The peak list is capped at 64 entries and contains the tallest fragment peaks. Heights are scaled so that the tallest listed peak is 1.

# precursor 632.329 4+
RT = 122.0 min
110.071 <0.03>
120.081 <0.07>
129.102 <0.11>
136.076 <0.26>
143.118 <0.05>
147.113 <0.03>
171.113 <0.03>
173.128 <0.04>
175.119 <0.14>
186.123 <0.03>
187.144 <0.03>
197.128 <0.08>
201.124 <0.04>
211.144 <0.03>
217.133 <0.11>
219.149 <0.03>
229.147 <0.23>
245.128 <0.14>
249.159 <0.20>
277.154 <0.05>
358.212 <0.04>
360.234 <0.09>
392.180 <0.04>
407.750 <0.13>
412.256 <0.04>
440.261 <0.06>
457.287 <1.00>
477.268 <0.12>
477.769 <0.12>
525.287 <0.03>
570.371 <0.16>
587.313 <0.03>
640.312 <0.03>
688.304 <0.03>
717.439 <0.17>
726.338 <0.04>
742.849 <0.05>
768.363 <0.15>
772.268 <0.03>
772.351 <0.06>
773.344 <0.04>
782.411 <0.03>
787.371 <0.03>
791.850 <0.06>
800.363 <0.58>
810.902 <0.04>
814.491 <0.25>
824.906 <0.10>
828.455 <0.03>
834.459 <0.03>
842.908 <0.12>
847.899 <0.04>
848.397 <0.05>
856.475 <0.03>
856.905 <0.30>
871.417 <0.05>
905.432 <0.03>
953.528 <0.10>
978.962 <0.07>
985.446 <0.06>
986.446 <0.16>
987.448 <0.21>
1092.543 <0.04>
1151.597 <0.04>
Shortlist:
  KSGINSLQWHM[Oxidation]GEDIPFIPGKR | 0.99
Modifications: oxidation on M11; Elemental formula: C113H176N32O32S; Monoisotopic mass: 2525.2849 Da; Intensity explained: 62%; Bonds covered: 11 of 21; Stretches of unproven order: K1-S6, L7-Q8, W9-H10, M11-E13, G20-K21
Fragment annotation: {"110.07": "H immonium", "120.08": "F immonium", "143.12": "internal-GI-CO", "171.11": "internal-GI", "173.13": "internal-SL-CO", "175.12": "y1", "186.12": "internal-GK", "201.12": "internal-SL", "211.14": "internal-IP", "217.13": "internal-PF-CO", "229.15": "y4++", "245.13": "internal-PF", "358.21": "internal-IPF", "360.23": "y3", "407.75": "y7++", "440.26": "y4-NH3", "457.29": "y4", "570.37": "y5", "587.31": "b6", "717.44": "y6", "742.85": "b13++", "791.85": "b14-NH3++", "800.36": "b14++", "814.49": "y7", "828.46": "b8", "847.90": "b15-H2O++", "848.40": "b15-NH3++", "856.91": "b15++", "905.43": "b16++", "978.96": "b17++", "1151.60": "b10"}

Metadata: The sample: organism: microbial mat metagenome (Epsilon- and Gammaproteobacteria); material: filamentous microbial biofilm; setting: shallow-water marine gas vent, about 3 m depth; extract: total protein, Laemmli buffer and urea, in-gel trypsin digest; method: label-free nanoLC-MS/MS, C18, Q Exactive HF, data-dependent acquisition. The digesting enzyme was trypsin.